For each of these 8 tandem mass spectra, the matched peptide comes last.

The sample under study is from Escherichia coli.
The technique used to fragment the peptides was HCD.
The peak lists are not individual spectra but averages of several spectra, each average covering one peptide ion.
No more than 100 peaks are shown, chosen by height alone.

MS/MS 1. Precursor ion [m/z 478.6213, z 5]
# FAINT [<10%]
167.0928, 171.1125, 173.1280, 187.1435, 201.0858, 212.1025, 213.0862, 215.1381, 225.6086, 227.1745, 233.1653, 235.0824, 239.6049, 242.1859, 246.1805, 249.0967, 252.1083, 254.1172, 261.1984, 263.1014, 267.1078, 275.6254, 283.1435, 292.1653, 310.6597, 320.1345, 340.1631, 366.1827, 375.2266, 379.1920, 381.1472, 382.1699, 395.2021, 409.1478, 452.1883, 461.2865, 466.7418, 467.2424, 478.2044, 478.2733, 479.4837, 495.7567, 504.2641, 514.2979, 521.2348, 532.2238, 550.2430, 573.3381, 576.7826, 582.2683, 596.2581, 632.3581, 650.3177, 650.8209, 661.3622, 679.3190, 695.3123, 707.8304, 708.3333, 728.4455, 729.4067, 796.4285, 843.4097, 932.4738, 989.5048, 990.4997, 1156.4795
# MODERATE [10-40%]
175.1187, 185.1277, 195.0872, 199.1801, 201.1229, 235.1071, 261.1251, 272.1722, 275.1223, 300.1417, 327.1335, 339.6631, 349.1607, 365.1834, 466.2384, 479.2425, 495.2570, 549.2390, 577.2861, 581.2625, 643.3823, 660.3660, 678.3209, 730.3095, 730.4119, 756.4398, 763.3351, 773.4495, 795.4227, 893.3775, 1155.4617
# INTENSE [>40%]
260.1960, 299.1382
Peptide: YYPN(+0.98)HEAVDFYGHYKEDIK
Estimated confidence: 99%
Competing matches: -
Protein: 6-phospho-beta-glucosidase BglA (bglA, Q46829); Organism: Escherichia coli
Peaks accounted for: 242.1859 (y2-H2O) | 260.1960 (y2) | 261.1984 (y2+i) | 299.1382 (a2) | 300.1417 (a2+i) | 327.1335 (b2) | 375.2266 (y3) | 495.2570 (y8^2) | 495.7567 (y8^2+i) | 504.2641 (y4) | 532.2238 (b13^3) | 576.7826 (y9^2) | 632.3581 (y5) | 650.3177 (y10^2) | 650.8209 (y10^2+i) | 707.8304 (y11^2) | 708.3333 (y11^2+i) | 795.4227 (y6) | 796.4285 (y6+i) | 932.4738 (y7) | 989.5048 (y8) | 990.4997 (y8+i)

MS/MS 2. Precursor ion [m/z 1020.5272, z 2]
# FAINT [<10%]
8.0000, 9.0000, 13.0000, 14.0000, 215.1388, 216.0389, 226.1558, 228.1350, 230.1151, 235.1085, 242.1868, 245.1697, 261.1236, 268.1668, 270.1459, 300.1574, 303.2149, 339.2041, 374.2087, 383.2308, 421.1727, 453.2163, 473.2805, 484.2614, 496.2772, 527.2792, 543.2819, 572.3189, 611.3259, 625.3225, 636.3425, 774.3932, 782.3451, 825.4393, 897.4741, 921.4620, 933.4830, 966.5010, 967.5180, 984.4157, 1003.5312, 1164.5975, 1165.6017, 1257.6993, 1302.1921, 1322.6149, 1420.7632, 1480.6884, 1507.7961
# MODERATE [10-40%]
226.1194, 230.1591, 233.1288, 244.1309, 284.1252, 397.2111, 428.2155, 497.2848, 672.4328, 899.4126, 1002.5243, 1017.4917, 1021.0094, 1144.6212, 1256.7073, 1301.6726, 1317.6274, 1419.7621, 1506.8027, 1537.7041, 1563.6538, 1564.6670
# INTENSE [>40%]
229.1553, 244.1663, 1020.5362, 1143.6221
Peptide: YAADLSYLPLMQELEKR
Estimated confidence: 99%
Competing matches: -
Protein: Flavodoxin/ferredoxin--NADP reductase (fpr, P28861); Organism: Escherichia coli
Peaks accounted for: 235.1085 (b2) | 303.2149 (y2) | 421.1727 (b4) | 572.3189 (y9^2) | 933.4830 (y7) | 1020.5362 (p^2) | 1143.6221 (y9) | 1144.6212 (y9+i) | 1256.7073 (y10) | 1257.6993 (y10+i) | 1419.7621 (y11) | 1420.7632 (y11+i) | 1506.8027 (y12) | 1507.7961 (y12+i)

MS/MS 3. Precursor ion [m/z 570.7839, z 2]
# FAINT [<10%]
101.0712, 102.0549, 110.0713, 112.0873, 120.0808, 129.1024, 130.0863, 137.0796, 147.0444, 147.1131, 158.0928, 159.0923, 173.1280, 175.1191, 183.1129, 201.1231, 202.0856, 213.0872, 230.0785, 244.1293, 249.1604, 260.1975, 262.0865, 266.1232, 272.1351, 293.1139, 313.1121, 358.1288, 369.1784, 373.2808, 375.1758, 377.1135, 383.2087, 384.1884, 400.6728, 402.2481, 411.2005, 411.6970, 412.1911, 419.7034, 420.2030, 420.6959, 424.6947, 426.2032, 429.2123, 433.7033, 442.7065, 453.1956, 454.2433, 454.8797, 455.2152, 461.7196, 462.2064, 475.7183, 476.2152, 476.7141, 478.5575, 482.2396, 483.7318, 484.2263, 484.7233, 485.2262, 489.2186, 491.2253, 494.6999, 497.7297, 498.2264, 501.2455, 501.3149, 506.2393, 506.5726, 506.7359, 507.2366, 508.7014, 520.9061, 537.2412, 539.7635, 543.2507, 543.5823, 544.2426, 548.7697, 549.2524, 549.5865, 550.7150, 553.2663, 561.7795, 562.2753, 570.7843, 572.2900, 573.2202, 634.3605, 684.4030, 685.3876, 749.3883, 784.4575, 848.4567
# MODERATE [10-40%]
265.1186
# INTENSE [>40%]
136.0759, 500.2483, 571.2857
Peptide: YEVN(+0.98)NM(+15.99)LLK
Estimated confidence: 90%
Competing matches: YEVNN(+0.98)M(+15.99)LLK (confidence 10%)
The doubt is over which residue is modified.
Protein: CTP synthase (pyrG, P0A7E5); Organism: Escherichia coli
Peaks accounted for, taking the likeliest candidate: 102.0549 (Imm-E) | 129.1024 (y1-H2O) | 130.0863 (y1-NH3) | 136.0759 (Imm-Y) | 137.0796 (Imm-Y+i) | 147.1131 (y1) | 260.1975 (y2) | 265.1186 (a2) | 266.1232 (a2+i) | 293.1139 (b2) | 373.2808 (y3) | 375.1758 (internal NM(+15.99)L) | 377.1135 (internal N(+0.98)NM(+15.99)) | 561.7795 (p-H2O^2) | 562.2753 (p-NH3^2) | 570.7843 (p^2) | 634.3605 (y5) | 685.3876 (y6-CH4SO) | 749.3883 (y6) | 784.4575 (y7-CH4SO) | 848.4567 (y7)

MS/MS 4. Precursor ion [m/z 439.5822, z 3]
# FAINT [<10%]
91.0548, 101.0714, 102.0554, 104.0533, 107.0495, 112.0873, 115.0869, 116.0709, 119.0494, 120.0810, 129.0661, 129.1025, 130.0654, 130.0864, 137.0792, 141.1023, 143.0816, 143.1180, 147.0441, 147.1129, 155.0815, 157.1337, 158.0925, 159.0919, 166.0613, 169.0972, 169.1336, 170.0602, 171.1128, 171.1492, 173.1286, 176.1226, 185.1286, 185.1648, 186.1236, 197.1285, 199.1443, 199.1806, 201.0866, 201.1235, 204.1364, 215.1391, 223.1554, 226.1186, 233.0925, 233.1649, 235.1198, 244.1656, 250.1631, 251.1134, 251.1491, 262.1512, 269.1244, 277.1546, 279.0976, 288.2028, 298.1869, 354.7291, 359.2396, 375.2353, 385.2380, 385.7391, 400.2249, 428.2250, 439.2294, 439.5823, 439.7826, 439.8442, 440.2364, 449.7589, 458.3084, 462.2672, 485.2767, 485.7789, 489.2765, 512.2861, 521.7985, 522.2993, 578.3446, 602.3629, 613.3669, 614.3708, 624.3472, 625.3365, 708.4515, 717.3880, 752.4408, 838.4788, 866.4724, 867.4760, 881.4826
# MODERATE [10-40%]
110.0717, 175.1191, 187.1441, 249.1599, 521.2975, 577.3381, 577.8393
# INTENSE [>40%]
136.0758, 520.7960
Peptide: YLAAERPVLER
Estimated confidence: 99%
Competing matches: -
Protein: Sulfate adenylyltransferase subunit 2 (cysD, P21156); Organism: Escherichia coli
Peaks accounted for: 102.0554 (Imm-E) | 112.0873 (Imm-R-NH3) | 115.0869 (internal AA-CO) | 136.0758 (Imm-Y) | 137.0792 (Imm-Y+i) | 143.0816 (internal AA) | 157.1337 (internal LA-CO) | 158.0925 (y1-NH3) | 169.1336 (internal PV-CO) | 175.1191 (y1) | 176.1226 (y1+i) | 185.1286 (internal LA) | 197.1285 (internal PV) | 201.0866 (internal AE) | 249.1599 (a2) | 250.1631 (a2+i) | 277.1546 (b2) | 385.2380 (y6^2) | 385.7391 (y6^2+i) | 428.2250 (internal AAER) | 439.5823 (p^3) | 449.7589 (y7^2) | 485.2767 (y8^2) | 485.7789 (y8^2+i) | 512.2861 (y9-NH3^2) | 520.7960 (y9^2) | 521.2975 (y9^2+i) | 521.7985 (y9^2+2i) | 522.2993 (y9^2+3i) | 577.3381 (y10^2) | 577.8393 (y10^2+i) | 578.3446 (y10^2+2i) | 613.3669 (y5) | 614.3708 (y5+i) | 752.4408 (y6-NH3) | 881.4826 (y7-NH3)

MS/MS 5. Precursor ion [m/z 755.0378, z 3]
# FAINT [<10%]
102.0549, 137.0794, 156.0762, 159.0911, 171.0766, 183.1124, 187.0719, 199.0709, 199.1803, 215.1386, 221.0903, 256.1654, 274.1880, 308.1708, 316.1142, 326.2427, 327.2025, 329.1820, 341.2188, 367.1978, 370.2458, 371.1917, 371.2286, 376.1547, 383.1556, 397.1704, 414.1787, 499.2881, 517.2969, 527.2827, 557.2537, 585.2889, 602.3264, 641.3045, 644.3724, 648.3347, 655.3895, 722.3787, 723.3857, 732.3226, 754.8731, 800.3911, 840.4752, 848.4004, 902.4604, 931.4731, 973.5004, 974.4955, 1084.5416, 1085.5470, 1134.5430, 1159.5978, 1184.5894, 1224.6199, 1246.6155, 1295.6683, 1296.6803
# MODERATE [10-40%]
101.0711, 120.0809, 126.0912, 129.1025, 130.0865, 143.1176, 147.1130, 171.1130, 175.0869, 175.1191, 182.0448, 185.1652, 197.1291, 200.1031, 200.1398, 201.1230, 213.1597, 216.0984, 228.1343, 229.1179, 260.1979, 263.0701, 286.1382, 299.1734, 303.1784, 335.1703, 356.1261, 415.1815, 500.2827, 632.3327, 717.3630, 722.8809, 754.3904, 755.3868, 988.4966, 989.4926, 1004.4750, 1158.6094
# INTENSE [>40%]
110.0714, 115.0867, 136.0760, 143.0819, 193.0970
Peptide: AAGYTNIEFHK(+43.01)GALDDEQLK
Estimated confidence: 99%
Competing matches: -
Protein: D-3-phosphoglycerate dehydrogenase (serA, P0A9T0); Organism: Escherichia coli
Peaks accounted for: 101.0711 (Imm-Q) | 102.0549 (Imm-E) | 110.0714 (Imm-H) | 115.0867 (a2) | 120.0809 (Imm-F) | 129.1025 (y1-H2O) | 130.0865 (y1-NH3) | 136.0760 (Imm-Y) | 137.0794 (Imm-Y+i) | 143.0819 (b2) | 147.1130 (y1) | 200.1031 (b3) | 260.1979 (y2) | 329.1820 (internal TNI) | 370.2458 (y3-H2O) | 371.1917 (internal EQL) | 371.2286 (y3-NH3) | 414.1787 (internal EFH) | 415.1815 (internal ALDD) | 499.2881 (y4-H2O) | 517.2969 (y4) | 632.3327 (y5) | 931.4731 (y8) | 988.4966 (y9) | 989.4926 (y9+i) | 1159.5978 (y10)

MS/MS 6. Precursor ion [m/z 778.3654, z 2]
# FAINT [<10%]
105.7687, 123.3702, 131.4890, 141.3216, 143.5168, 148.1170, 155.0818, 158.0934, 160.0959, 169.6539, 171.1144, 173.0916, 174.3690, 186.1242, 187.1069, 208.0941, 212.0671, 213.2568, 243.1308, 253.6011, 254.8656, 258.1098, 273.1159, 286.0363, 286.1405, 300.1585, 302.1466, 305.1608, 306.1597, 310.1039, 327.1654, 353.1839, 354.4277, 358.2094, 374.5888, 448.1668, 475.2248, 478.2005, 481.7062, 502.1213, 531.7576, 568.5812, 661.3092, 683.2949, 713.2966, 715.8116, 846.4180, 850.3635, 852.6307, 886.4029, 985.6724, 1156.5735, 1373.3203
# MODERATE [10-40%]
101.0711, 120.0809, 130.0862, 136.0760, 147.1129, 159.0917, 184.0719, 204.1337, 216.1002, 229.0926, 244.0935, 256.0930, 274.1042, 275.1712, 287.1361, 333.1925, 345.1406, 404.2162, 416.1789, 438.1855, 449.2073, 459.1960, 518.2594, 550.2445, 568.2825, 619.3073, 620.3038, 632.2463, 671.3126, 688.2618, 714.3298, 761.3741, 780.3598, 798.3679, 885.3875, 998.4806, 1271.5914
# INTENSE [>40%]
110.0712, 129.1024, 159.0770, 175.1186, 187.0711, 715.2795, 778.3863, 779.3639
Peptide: DAVNGTISY(+15.99)TNEAGK
Estimated confidence: 99%
Competing matches: -
Protein: Malate synthase A (aceB, P08997); Organism: Escherichia coli
Peaks accounted for: 129.1024 (y1-H2O) | 130.0862 (y1-NH3) | 136.0760 (Imm-Y) | 147.1129 (y1) | 148.1170 (y1+i) | 159.0770 (a2) | 186.1242 (y2-H2O) | 187.0711 (b2) | 187.1069 (y2-NH3) | 204.1337 (y2) | 258.1098 (internal EAG) | 273.1159 (internal NGT) | 275.1712 (y3) | 286.1405 (b3) | 345.1406 (internal TNE) | 404.2162 (y4) | 416.1789 (internal TNEA) | 518.2594 (y5) | 619.3073 (y6) | 620.3038 (y6+i) | 798.3679 (y7) | 885.3875 (y8) | 886.4029 (y8+i) | 998.4806 (y9)

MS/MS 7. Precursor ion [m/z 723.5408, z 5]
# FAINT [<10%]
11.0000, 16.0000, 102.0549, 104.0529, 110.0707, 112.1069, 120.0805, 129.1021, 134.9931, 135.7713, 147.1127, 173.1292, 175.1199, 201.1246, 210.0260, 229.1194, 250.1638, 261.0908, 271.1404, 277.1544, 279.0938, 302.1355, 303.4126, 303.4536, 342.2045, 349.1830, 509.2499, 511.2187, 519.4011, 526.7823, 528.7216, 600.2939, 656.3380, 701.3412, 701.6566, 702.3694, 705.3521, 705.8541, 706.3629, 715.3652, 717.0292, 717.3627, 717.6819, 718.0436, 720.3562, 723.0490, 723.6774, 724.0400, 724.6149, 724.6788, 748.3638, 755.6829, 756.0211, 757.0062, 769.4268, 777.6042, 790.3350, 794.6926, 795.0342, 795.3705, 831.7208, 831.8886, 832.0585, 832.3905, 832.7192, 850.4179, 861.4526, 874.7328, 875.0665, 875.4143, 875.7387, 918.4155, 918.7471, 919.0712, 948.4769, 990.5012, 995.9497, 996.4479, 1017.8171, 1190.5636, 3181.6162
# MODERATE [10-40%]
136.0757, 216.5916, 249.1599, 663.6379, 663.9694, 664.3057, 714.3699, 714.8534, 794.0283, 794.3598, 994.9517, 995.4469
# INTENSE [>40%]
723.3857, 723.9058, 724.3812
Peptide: YLSQAGAGLMELDYLPSDKVYKDEHPNDDSSR
Estimated confidence: 90%
Competing matches: -
Peaks accounted for: 102.0549 (Imm-E) | 104.0529 (Imm-M) | 110.0707 (Imm-H) | 136.0757 (Imm-Y) | 173.1292 (internal LS-CO) | 175.1199 (y1) | 201.1246 (internal LS) | 229.1194 (internal LD) | 249.1599 (a2) | 250.1638 (a2+i) | 261.0908 (internal ME) | 277.1544 (b2) | 279.0938 (internal DY) | 349.1830 (y3) | 528.7216 (y9^2) | 663.6379 (y17^3) | 663.9694 (y17^3+i) | 664.3057 (y17^3+2i) | 701.3412 (y18^3) | 748.3638 (b8) | 755.6829 (y19^3) | 756.0211 (y19^3+i) | 790.3350 (y7) | 794.0283 (y20^3) | 794.3598 (y20^3+i) | 794.6926 (y20^3+2i) | 795.0342 (y20^3+3i) | 831.7208 (y21^3) | 832.0585 (y21^3+i) | 832.3905 (y21^3+2i) | 832.7192 (y21^3+3i) | 861.4526 (b9) | 874.7328 (y22^3) | 875.0665 (y22^3+i) | 875.4143 (y22^3+2i) | 875.7387 (y22^3+3i) | 918.4155 (y23^3) | 918.7471 (y23^3+i) | 919.0712 (y23^3+2i) | 994.9517 (y17^2) | 995.4469 (y17^2+i) | 995.9497 (y17^2+2i) | 996.4479 (y17^2+3i) | 1017.8171 (y27^3) | 1190.5636 (y20^2)

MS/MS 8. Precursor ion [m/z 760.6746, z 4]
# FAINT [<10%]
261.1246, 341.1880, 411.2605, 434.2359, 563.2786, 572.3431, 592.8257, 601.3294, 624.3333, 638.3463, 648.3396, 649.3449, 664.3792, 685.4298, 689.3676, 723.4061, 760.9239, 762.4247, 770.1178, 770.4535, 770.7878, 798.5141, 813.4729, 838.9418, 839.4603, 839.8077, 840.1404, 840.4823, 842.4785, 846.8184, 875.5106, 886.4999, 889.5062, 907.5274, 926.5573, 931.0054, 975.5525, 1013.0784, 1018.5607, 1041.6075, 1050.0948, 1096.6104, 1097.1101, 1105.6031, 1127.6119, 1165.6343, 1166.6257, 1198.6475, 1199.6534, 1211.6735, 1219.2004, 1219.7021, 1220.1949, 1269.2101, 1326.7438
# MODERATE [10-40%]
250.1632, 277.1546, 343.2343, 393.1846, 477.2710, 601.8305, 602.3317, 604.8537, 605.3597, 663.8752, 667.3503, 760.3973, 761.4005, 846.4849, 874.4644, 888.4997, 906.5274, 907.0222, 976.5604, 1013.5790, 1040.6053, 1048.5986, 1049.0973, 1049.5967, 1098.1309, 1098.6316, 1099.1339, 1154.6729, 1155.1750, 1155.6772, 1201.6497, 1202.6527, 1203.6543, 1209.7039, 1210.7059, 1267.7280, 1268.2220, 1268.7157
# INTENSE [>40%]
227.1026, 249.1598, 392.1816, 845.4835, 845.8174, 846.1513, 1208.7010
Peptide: YIDIPELVAN(+0.98)VKFEAKPANQLLTQPVK
Estimated confidence: 99%
Competing matches: -
Protein: Mannose-6-phosphate isomerase (manA, P00946); Organism: Escherichia coli
Peaks accounted for: 227.1026 (internal PE) | 249.1598 (a2) | 250.1632 (a2+i) | 277.1546 (b2) | 343.2343 (y3) | 392.1816 (b3) | 393.1846 (b3+i) | 572.3431 (y5) | 604.8537 (y11^2) | 605.3597 (y11^2+i) | 667.3503 (b18^3) | 685.4298 (y6) | 798.5141 (y7) | 813.4729 (y22^3) | 842.4785 (y15^2) | 906.5274 (y16^2) | 907.0222 (y16^2+i) | 907.5274 (y16^2+2i) | 926.5573 (y8) | 1040.6053 (y9) | 1041.6075 (y9+i) | 1208.7010 (y11) | 1209.7039 (y11+i) | 1210.7059 (y11+2i)